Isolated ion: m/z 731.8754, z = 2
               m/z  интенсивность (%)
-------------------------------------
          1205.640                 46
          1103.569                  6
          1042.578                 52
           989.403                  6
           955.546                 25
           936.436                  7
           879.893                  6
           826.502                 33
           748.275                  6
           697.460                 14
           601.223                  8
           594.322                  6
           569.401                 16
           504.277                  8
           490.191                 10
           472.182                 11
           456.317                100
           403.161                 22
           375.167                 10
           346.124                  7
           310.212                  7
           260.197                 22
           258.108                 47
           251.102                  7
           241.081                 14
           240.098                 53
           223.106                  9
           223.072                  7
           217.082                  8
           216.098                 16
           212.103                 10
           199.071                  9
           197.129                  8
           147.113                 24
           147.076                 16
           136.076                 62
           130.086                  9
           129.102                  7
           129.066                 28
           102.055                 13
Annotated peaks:
102.055 a1
129.102 y1-H2O
130.086 y1-NH3
136.076 Y immonium
147.113 y1
197.129 int(PV)
199.071 int(SE-H2O)
217.082 int(SE)
223.106 int(YS-CO)
240.098 b2-H2O
241.081 b2-NH3
251.102 int(YS)
258.108 b2
260.197 y2
310.212 int(LPV)
346.124 int(SEE)
403.161 b3-H2O
456.317 y4
490.191 b4-H2O
569.401 y5
594.322 y10-H2O++
697.460 y6
748.275 b6-H2O
826.502 y7
955.546 y8
1042.578 y9
1205.640 y10
Top hit: EQYSEEQLPVIK
Confidence in the match: very high, 99%
Mods: none
Chemical formula: C65H103N15O23
Theoretical neutral mass: 1461.7351 Da
Bond coverage: 9 of 11
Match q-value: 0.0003
Observed mass: 1461.736 Da
Order not shown by the fragments: E1-Q2, P9-V10

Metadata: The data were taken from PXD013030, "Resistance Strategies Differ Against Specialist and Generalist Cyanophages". Conditions of this sample: organism: Synechococcus; treatment: cyanophage infection. Protein digestion was performed with trypsin. Which instrument and fragmentation? Q Exactive and HCD.